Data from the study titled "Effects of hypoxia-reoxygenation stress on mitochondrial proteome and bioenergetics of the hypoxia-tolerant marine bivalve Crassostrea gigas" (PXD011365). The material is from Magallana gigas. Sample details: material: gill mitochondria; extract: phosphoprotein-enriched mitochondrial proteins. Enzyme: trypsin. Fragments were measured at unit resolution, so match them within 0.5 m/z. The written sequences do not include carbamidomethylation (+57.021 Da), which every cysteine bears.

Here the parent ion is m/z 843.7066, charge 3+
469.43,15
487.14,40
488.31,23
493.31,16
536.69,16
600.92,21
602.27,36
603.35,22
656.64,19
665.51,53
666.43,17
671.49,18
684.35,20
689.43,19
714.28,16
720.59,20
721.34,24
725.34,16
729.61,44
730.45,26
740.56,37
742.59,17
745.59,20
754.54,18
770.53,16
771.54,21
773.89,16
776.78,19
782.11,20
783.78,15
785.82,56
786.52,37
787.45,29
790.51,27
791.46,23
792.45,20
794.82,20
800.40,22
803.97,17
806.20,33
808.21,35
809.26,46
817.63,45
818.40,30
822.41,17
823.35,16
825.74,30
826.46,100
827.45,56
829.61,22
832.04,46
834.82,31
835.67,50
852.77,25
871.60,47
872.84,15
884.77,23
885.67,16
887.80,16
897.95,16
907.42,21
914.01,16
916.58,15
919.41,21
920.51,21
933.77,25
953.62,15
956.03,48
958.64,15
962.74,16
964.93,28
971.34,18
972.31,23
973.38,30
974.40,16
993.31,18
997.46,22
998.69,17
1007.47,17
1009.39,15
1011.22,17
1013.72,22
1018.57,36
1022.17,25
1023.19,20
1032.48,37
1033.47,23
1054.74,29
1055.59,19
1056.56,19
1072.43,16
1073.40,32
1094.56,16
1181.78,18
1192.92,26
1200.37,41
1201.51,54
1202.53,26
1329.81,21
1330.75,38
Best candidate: CDDSQGYFVQPTVIETSDPQDK - near certain
Mods: only the fixed ones | Molecular formula: C107H161N27O42S | Theoretical neutral mass: 2528.1013 Da | Error: -1.3 ppm | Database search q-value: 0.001 | Neutral mass: 2528.098 Da
Peaks accounted for: 487.14 = y4, 602.27 = y5, 665.51 = y12++, 689.43 = y6, 729.61 = y13++, 740.56 = b13-H2O++, 790.51 = y7, 806.20 = b14++, 808.21 = b7-H2O, 826.46 = b7, 827.45 = b7 M+1, 919.41 = y8, 962.74 = y17++, 973.38 = b8, 974.40 = b8 M+1, 1022.17 = b18++, 1032.48 = y9, 1033.47 = y9 M+1, 1072.43 = b9, 1200.37 = b10